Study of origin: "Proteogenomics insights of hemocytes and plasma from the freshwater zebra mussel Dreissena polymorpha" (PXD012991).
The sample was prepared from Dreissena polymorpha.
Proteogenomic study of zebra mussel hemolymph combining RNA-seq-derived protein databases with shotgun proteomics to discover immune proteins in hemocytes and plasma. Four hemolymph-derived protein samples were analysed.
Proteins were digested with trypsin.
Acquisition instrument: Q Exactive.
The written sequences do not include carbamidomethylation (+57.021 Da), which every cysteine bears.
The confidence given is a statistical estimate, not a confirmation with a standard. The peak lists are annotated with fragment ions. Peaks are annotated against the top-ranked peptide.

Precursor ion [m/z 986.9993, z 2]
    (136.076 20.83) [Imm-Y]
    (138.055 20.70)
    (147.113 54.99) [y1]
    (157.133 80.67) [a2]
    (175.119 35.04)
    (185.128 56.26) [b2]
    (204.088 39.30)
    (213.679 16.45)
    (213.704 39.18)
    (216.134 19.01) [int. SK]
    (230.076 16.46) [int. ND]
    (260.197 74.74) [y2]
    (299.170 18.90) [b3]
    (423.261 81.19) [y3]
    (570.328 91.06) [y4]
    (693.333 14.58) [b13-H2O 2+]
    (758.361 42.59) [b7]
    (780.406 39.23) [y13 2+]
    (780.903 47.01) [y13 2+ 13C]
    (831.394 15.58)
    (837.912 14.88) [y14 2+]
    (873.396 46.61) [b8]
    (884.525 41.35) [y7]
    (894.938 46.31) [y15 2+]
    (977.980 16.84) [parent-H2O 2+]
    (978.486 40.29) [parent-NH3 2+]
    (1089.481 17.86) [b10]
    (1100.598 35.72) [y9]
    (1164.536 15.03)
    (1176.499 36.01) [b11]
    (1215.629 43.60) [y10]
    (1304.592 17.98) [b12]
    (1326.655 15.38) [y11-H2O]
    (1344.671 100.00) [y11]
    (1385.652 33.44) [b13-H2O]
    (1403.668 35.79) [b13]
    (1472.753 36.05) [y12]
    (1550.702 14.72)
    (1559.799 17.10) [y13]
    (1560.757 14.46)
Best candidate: ALNDSKEDSESKVFYLK (0.99)
Matched intensity: 86%
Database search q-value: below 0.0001
Source protein: 14-3-3 domain-containing protein (DPMN_086258, A0A9D3YH81)
Protein positions: 109-125
Precursor neutral mass: 1971.984 Da
Order not fixed by the main ion series: A1-L2, S9-E10